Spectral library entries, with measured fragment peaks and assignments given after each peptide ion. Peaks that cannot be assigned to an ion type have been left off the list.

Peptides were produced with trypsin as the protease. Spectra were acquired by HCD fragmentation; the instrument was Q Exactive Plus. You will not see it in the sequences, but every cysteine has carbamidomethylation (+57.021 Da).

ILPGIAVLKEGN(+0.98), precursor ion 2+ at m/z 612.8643
• 86.097|1.000 Imm-L/I
• 102.055|0.086 Imm-E
• 143.117|0.065 int(GI-28)
• 155.081|0.278 int(PG)
• 171.112|0.053 int(GI)
• 191.065|0.077 y2
• 199.180|0.240 a2
• 227.174|0.091 b2
• 242.185|0.063 int(LK)
• 268.164|0.155 int(LPG)
• 320.107|0.107 y3
• 339.201|0.131 int(PGIA)
• 438.270|0.105 int(PGIAV)
• 448.202|0.139 y4
• 499.777|0.202 y10^2
• 551.355|0.062 int(PGIAVL)
• 561.285|0.127 y5
• 660.354|0.091 y6
• 731.391|0.170 y7
• 844.477|0.044 y8
• 901.495|0.095 y9
• 998.545|0.087 y10
Reliability: 0.98